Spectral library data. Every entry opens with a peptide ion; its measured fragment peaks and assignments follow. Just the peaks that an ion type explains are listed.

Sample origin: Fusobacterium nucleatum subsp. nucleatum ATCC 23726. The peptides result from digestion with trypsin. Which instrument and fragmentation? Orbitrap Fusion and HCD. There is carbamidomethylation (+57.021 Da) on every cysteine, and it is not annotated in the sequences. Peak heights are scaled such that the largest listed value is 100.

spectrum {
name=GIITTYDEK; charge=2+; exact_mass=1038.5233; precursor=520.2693
129.102:73 <y_1-H2O>
130.086:31 <y_1-NH3>
136.076:95 <Imm-Y>
143.118:100 <a_2>
147.113:80 <y_1>
171.113:26 <b_2>
258.145:29 <y_2-H2O>
276.156:32 <y_2>
391.183:30 <y_3>
554.246:25 <y_4>
655.295:35 <y_5>
756.342:62 <y_6>
869.425:23 <y_7>
}
Estimated confidence: high, 99%

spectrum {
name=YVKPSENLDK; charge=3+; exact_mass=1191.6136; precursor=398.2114
129.102:100 <y_1-H2O>
130.086:15 <y_1-NH3>
136.076:92 <Imm-Y>
147.113:23 <y_1>
235.145:12 <a_2>
262.140:12 <y_2>
314.135:4 <int PSE>
375.225:3 <y_3>
428.179:8 <int PSEN>
489.268:5 <y_4>
541.262:4 <int PSENL>
656.290:4 <int PSENLD>
705.342:6 <y_6>
785.371:3 <y_7-NH3>
802.395:14 <y_7>
}
Estimated confidence: high, 99%

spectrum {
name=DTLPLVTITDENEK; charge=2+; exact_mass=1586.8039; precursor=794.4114
147.113:28 <y_1>
183.113:13 <int VT-H2O>
183.149:80 <int LP-CO>
189.087:13 <a_2>
197.129:18 <int TL-H2O>
199.072:29 <b_2-H2O>
201.124:19 <int VT>
211.144:95 <int LP>
215.139:13 <int TL>
217.082:36 <b_2>
258.145:14 <y_2-H2O>
276.156:20 <y_2>
310.213:34 <int PLV>
312.156:32 <b_3-H2O>
390.199:19 <y_3>
411.261:21 <int PLVT>
519.241:24 <y_4>
634.268:20 <y_5>
735.316:57 <y_6>
848.401:33 <y_7>
949.448:100 <y_8>
1048.516:64 <y_9>
1161.601:19 <y_10>
1258.653:44 <y_11>
}
Estimated confidence: high, 99%

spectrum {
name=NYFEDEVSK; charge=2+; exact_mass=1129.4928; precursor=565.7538
120.081:38 <Imm-F>
129.102:14 <y_1-H2O>
136.076:100 <Imm-Y>
147.113:15 <y_1>
234.145:38 <y_2>
250.119:89 <a_2>
333.214:16 <y_3>
374.120:13 <int EDE>
392.146:16 <int FED>
521.189:17 <int FEDE>
577.284:17 <y_5>
688.316:11 <y_6-H2O>
706.327:28 <y_6>
853.396:31 <y_7>
}
Estimated confidence: high, 99%